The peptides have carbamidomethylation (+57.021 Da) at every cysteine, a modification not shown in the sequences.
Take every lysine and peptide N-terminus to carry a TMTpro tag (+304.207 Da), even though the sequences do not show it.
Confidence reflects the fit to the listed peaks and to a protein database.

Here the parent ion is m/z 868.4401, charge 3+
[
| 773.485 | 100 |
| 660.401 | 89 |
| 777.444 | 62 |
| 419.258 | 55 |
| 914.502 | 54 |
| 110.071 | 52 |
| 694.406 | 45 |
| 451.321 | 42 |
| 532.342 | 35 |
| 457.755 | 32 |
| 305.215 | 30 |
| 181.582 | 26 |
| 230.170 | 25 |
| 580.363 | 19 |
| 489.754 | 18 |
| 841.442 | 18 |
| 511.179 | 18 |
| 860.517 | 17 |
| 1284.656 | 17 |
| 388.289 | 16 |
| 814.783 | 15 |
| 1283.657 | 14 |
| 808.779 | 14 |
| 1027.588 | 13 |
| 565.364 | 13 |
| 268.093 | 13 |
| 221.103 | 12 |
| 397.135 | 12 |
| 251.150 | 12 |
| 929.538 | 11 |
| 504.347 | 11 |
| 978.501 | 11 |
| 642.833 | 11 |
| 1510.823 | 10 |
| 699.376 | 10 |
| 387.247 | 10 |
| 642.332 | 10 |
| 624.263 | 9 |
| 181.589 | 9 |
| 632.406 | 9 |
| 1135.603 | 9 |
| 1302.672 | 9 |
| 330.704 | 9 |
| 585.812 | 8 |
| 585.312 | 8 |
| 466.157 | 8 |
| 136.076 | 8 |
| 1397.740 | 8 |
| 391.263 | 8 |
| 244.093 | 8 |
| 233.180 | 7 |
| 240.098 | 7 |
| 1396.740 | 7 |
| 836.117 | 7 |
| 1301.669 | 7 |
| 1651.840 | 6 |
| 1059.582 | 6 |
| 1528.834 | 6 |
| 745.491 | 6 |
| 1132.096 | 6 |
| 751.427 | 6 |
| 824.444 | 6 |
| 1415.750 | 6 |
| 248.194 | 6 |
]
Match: NLQLSS(ph)EENIIHM(ox)NEK (0.98)
Molecular formula: C95[13C]14H182N25[15N]4O39PS; Monoisotopic mass: 2602.2959 Da; Error: +1.0 ppm; Intensity explained: 66%; Bond coverage: 10 of 15; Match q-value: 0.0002; From protein: Uncharacterized protein (PF3D7_1344700, A0A5K1K8X4); Location: 856-871; Protein's organism: Plasmodium falciparum; Residues whose order the peaks leave open: S6-I11
Assigned peaks: immonium H (110.07) | int EN (244.09) | int IH (251.15) | cleaved tag (305.22) | a1 (391.26) | b1 (419.26) | y1 (451.32) | y5-CH4SO++ (457.76) | y5++ (489.75) | a2 (504.35) | b2 (532.34) | y2 (580.36) | a3 (632.41) | b3 (660.40) | y3 (694.41) | a4 (745.49) | b4 (773.49) | y4-CH4SO (777.44) | y4 (841.44) | b5 (860.52) | y5-CH4SO (914.50) | b6-H3PO4 (929.54) | y5 (978.50) | y6-CH4SO (1027.59) | b9-H3PO4 (1301.67) | b9-H3PO4 iso1 (1302.67)

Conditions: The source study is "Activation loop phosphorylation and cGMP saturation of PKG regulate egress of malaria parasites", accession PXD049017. In terms of species, the sample is from Plasmodium falciparum 3D7. The sample: strain: 3D7; material: schizonts; treatment: compound 2 for 2 h then washout for 15 min; extract: phosphopeptides (SMOAC TiO2 and Fe-NTA), high pH reversed-phase fraction; tmt mix: PKG-GFP control, pkg T695A and pkg T695E lines (rapamycin treated), 3 biological x 2 technical replicates; fraction: 4. Protein cleavage by trypsin. Setup: Orbitrap Eclipse, HCD.